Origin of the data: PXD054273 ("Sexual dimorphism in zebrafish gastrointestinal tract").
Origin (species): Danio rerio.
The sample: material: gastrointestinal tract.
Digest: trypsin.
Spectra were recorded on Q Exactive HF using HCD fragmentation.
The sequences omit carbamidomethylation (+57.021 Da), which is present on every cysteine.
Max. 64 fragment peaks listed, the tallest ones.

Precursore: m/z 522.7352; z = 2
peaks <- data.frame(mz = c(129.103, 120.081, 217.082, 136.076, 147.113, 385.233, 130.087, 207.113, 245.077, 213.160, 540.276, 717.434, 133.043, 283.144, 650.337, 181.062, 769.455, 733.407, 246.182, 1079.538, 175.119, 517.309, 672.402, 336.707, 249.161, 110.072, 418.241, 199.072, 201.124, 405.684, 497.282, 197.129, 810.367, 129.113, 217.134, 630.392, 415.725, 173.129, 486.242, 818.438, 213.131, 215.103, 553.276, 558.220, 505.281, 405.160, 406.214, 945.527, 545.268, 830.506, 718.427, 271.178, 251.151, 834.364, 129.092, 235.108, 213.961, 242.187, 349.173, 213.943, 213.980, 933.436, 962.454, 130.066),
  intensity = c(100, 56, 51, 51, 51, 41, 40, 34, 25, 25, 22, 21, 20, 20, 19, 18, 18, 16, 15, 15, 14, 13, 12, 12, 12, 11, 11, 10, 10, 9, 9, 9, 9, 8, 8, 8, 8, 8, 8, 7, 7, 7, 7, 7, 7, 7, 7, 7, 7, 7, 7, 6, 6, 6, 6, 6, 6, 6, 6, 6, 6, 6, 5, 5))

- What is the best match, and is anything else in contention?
  SFCPFCVK (almost certain, 99%)

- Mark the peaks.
  y1-H2O = 129.103; immonium F = 120.081; y1 = 147.113; y1-NH3 = 130.087; a2 = 207.113; immonium C(cam) = 133.043; y5 = 650.337; y2 = 246.182; y6++ = 405.684; y6 = 810.367; y4 = 553.276; internal-FCP = 405.160; y3 = 406.214; b2 = 235.108

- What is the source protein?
  thioredoxin-disulfide reductase (NADPH) (txnrd3, A0A8M1PCD1), residues 32 to 39.